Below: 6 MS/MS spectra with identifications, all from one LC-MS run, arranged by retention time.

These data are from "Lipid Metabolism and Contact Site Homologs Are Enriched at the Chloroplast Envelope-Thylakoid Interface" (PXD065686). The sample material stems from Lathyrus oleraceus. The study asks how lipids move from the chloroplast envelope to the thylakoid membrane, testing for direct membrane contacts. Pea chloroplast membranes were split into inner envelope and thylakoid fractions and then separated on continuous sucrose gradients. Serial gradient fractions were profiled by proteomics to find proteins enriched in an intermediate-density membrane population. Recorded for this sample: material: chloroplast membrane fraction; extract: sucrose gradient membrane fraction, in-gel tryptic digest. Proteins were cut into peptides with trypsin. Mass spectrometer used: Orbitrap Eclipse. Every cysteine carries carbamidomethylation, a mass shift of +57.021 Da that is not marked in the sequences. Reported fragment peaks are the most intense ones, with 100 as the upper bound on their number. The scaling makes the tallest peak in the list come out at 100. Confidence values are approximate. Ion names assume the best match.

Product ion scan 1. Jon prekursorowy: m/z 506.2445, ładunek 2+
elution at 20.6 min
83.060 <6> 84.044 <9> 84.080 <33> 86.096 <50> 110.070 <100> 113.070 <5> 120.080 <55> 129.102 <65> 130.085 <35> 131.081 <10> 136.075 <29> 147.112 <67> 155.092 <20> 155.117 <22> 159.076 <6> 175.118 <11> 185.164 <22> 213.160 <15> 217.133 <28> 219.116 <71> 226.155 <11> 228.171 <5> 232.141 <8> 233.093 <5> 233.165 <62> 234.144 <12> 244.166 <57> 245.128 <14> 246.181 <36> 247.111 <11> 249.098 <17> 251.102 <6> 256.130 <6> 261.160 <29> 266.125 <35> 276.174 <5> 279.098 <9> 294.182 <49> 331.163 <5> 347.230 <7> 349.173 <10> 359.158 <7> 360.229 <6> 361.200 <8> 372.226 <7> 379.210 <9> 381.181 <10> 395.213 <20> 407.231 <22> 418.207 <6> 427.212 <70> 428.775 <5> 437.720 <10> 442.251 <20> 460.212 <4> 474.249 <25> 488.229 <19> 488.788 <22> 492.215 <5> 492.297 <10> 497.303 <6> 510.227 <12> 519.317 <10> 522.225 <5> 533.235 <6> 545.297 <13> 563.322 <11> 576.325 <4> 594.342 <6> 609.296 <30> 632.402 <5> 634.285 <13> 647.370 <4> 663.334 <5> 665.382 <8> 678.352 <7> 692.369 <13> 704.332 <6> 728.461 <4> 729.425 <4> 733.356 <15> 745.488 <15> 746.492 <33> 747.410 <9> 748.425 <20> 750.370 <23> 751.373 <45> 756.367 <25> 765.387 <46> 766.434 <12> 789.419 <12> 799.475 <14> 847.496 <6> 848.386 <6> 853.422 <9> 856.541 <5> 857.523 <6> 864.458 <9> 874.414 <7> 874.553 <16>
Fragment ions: 147.112 y1+, 381.181 y3+, 510.227 y4+, 609.296 y5+, 756.367 y6+, 853.422 y7+, 427.212 y7++, 159.076 b2+, 256.130 b3+, 129.102 y1-H2O+, 130.085 y1-NH3+, 492.215 y4-H2O+, 545.297 y5-CH4SO+, 692.369 y6-CH4SO+, 789.419 y7-CH4SO+, 395.213 y7-CH4SO++, 418.207 y7-H2O++, 131.081 a2+, 474.249 precursor-CH4SO++, 84.044 immonium E-H2O, 84.080 immonium K-NH3, 120.080 immonium F
Matches:
1) ASPFVESM[Oxidation]K - 0.90
2) M[Oxidation]VSDGVYPK - 0.05
Different peptides fit this precursor.
Probably mixed in: HQLITATVK, charge 2, m/z 505.80; its peaks: 246.181 y2+, 266.125 b2+, 347.230 y3+, 379.210 b3+, 492.297 b4+, 519.317 y5+, 632.402 y6+, 745.488 y7+

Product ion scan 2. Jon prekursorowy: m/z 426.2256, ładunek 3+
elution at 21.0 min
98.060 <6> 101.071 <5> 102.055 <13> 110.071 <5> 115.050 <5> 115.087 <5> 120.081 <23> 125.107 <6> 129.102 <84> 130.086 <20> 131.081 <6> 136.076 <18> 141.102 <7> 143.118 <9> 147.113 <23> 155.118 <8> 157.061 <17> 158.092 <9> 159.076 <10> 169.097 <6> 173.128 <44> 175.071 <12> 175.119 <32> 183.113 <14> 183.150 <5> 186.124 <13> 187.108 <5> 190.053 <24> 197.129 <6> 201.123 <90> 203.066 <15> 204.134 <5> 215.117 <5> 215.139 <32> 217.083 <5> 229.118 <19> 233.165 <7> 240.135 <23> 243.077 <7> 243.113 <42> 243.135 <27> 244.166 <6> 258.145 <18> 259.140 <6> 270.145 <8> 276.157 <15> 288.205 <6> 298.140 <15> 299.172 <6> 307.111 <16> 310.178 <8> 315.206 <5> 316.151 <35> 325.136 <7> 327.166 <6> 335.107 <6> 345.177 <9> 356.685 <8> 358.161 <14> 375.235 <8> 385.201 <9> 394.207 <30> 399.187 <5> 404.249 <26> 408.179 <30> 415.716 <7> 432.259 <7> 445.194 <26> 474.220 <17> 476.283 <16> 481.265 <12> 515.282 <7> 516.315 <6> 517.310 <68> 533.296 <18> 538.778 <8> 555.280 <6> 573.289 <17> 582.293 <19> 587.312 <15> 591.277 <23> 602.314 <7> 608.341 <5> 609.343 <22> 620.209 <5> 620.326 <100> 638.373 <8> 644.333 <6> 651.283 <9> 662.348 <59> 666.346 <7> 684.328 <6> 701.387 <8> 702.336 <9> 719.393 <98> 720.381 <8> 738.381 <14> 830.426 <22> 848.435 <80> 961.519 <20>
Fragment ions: 147.113 y1+, 276.157 y2+, 404.249 y3+, 533.296 y4+, 620.326 y5+, 719.393 y6+, 848.435 y7+, 961.519 y8+, 481.265 y8++, 538.778 y9++, 582.293 y10++, 201.123 b2+, 316.151 b3+, 129.102 y1-H2O+, 130.086 y1-NH3+, 258.145 y2-H2O+, 515.282 y4-H2O+, 602.314 y5-H2O+, 701.387 y6-H2O+, 830.426 y7-H2O+, 415.716 y7-H2O++, 573.289 y10-H2O++, 183.113 b2-H2O+, 298.140 b3-H2O+, 173.128 a2+, 169.097 VS-H2O internal, 175.071 SD-CO internal, 187.108 VS internal, 203.066 SD internal, 215.139 LE-CO internal, 217.083 SE internal, 229.118 DL internal, 243.135 LE internal, 327.166 SEK-H2O internal, 345.177 SEK internal, 358.161 DLE internal, 445.194 SDLE internal, 474.220 SEKE internal, 102.055 immonium E
Matches:
1) LSDLEVSEKEK - 0.99

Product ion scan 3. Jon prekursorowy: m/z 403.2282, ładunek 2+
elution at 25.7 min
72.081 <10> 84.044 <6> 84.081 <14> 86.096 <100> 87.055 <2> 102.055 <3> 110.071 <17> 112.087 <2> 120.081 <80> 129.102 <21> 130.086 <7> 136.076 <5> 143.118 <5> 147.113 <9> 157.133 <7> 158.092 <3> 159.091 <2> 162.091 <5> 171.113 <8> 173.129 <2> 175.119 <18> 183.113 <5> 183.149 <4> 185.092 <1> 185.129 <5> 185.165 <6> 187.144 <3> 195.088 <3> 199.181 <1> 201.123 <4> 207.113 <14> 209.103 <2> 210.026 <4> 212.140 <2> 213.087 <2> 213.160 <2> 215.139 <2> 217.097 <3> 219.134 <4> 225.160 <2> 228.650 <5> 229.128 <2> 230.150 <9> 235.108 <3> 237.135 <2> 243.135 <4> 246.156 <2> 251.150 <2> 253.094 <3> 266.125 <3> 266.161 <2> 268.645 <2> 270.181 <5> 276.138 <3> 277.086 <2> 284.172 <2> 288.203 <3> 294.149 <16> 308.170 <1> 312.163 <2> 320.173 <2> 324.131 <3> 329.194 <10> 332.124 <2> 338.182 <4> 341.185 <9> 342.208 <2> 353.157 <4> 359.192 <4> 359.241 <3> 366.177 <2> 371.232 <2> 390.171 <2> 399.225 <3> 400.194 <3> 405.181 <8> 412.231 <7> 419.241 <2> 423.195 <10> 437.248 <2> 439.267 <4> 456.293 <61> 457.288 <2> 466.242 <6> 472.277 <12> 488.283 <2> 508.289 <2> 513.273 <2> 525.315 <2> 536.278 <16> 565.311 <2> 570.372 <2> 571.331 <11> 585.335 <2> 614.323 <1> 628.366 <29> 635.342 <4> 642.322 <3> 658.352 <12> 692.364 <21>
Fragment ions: 147.113 y1+, 294.149 y2+, 423.195 y3+, 536.278 y4+, 268.645 y4++, 635.342 y5+, 692.364 y6+, 171.113 b2+, 270.181 b3+, 129.102 y1-H2O+, 130.086 y1-NH3+, 230.150 y2-CH4SO+, 276.138 y2-H2O+, 359.192 y3-CH4SO+, 405.181 y3-H2O+, 472.277 y4-CH4SO+, 628.366 y6-CH4SO+, 143.118 a2+, 371.232 precursor-CH4SO++, 390.171 LEM[Oxidation] internal, 399.225 GVLE internal, 72.081 immonium V, 84.044 immonium E-H2O, 84.081 immonium K-NH3, 86.096 immonium L/I, 102.055 immonium E
Matches:
1) IGVLEM[Oxidation]K - 0.99

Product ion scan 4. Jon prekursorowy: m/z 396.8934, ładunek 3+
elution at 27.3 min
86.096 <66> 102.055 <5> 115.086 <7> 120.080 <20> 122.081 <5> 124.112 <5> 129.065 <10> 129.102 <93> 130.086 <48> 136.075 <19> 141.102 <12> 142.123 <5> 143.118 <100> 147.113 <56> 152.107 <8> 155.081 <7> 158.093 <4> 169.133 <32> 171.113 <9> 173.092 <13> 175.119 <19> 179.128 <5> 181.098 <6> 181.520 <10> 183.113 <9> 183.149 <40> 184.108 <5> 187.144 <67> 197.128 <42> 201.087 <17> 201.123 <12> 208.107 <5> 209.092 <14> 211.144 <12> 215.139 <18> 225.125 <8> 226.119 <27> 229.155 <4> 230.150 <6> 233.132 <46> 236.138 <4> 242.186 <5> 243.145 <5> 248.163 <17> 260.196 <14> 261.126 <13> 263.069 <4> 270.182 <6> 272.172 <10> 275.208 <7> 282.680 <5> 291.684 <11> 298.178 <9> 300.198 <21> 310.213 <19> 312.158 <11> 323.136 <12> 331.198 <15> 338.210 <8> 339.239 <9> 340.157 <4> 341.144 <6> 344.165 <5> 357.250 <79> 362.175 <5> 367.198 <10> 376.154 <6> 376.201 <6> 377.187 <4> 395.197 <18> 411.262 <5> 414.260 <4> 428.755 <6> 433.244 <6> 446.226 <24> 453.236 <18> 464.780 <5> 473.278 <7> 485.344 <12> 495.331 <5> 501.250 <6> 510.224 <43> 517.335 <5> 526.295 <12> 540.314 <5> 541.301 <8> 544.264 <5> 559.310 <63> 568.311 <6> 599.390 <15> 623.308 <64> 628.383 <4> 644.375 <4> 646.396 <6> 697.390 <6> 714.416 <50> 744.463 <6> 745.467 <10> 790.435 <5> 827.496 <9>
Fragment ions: 147.113 y1+, 260.196 y2+, 357.250 y3+, 179.128 y3++, 485.344 y4+, 599.390 y5+, 300.198 y5++, 714.416 y6+, 827.496 y7+, 414.260 y7++, 464.780 y8++, 261.126 b2+, 362.175 b3+, 129.102 y1-H2O+, 130.086 y1-NH3+, 242.186 y2-H2O+, 339.239 y3-H2O+, 291.684 y5-NH3++, 697.390 y6-NH3+, 197.128 b2-CH4SO+, 298.178 b3-CH4SO+, 344.165 b3-H2O+, 411.262 b4-CH4SO+, 233.132 a2+, 86.096 immonium L/I
Matches:
1) M[Oxidation]ITIDNKPIK - 0.99

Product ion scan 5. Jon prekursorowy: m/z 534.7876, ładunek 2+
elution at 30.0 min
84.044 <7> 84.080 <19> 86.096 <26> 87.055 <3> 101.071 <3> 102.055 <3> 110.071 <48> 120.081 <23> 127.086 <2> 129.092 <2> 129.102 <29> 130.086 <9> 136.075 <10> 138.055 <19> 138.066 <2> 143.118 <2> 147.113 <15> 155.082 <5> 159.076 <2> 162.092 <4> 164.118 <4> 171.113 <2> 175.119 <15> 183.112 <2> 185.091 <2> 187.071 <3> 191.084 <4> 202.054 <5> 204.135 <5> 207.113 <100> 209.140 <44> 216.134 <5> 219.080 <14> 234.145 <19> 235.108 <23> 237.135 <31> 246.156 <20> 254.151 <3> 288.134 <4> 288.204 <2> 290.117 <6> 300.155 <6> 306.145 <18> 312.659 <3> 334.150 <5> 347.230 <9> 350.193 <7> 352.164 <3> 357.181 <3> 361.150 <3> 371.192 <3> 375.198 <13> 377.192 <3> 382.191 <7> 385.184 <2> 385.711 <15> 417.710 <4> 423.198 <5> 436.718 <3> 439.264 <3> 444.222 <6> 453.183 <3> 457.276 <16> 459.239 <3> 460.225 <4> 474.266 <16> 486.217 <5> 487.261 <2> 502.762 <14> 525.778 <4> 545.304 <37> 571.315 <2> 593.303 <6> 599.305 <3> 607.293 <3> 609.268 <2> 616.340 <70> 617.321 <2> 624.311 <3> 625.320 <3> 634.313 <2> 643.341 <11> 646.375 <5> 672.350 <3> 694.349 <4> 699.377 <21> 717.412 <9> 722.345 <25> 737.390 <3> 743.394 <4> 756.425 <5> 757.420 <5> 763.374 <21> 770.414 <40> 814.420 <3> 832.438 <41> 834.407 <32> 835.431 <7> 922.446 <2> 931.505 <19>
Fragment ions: 147.113 y1+, 234.145 y2+, 347.230 y3+, 646.375 y6+, 717.412 y7+, 832.438 y8+, 931.505 y9+, 237.135 b2+, 352.164 b3+, 423.198 b4+, 593.303 b6+, 722.345 b7+, 835.431 b8+, 129.102 y1-H2O+, 130.086 y1-NH3+, 216.134 y2-H2O+, 459.239 y4-NH3+, 334.150 b3-H2O+, 209.140 a2+, 694.349 a7+, 525.778 precursor-H2O++, 300.155 DAL internal, 371.192 ALGE internal, 84.044 immonium E-H2O, 84.080 immonium K-NH3, 86.096 immonium L/I, 102.055 immonium E, 110.071 immonium H
Matches:
1) HVDALGELSK - 0.99
Probably mixed in: SFAM[Oxidation]AAVEAR, charge 2, m/z 534.76; its peaks: 175.119 y1+, 235.108 b2+, 246.156 y2+, 306.145 b3+, 375.198 y3+, 453.183 b4+, 474.266 y4+, 545.304 y5+, 616.340 y6+, 763.374 y7+

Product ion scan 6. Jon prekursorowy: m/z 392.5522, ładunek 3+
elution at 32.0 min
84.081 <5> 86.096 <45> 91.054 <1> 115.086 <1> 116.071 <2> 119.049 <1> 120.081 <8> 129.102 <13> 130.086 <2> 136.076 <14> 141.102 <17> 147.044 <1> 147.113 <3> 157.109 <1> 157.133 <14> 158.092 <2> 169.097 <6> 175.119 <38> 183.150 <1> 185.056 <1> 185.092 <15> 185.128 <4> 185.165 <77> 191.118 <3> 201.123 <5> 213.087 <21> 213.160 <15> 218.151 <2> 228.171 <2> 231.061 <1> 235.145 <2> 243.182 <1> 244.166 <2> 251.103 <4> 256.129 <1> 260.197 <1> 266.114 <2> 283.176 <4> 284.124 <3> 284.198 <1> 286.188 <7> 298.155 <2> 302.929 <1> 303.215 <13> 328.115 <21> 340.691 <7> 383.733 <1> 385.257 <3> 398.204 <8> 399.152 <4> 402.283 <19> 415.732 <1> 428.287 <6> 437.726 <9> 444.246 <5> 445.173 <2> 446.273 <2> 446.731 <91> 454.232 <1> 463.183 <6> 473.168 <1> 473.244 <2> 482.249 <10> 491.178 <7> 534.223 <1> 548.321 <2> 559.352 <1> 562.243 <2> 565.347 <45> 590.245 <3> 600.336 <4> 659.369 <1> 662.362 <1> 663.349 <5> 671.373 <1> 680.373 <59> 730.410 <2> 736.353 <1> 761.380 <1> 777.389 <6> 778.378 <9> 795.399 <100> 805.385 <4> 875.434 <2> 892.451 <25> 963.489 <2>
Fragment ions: 175.119 y1+, 303.215 y2+, 402.283 y3+, 565.347 y4+, 283.176 y4++, 680.373 y5+, 340.691 y5++, 795.399 y6+, 398.204 y6++, 892.451 y7+, 446.731 y7++, 298.155 y7+++, 963.489 y8+, 482.249 y8++, 213.160 b2+, 284.198 b3+, 157.109 y1-H2O+, 158.092 y1-NH3+, 286.188 y2-NH3+, 385.257 y3-NH3+, 548.321 y4-NH3+, 662.362 y5-H2O+, 663.349 y5-NH3+, 777.389 y6-H2O+, 778.378 y6-NH3+, 875.434 y7-NH3+, 437.726 y7-H2O++, 473.244 y8-H2O++, 185.165 a2+, 141.102 AP-CO internal, 157.133 IA-CO internal, 169.097 AP internal, 185.092 PD-CO internal, 185.128 IA internal, 213.087 PD internal, 228.171 VK internal, 231.061 DD internal, 284.124 APD internal, 328.115 PDD internal, 399.152 APDD internal, 491.178 PDDY internal, 590.245 PDDYV internal, 84.081 immonium K-NH3, 86.096 immonium L/I, 136.076 immonium Y
Matches:
1) VIAPDDYVKR - 0.99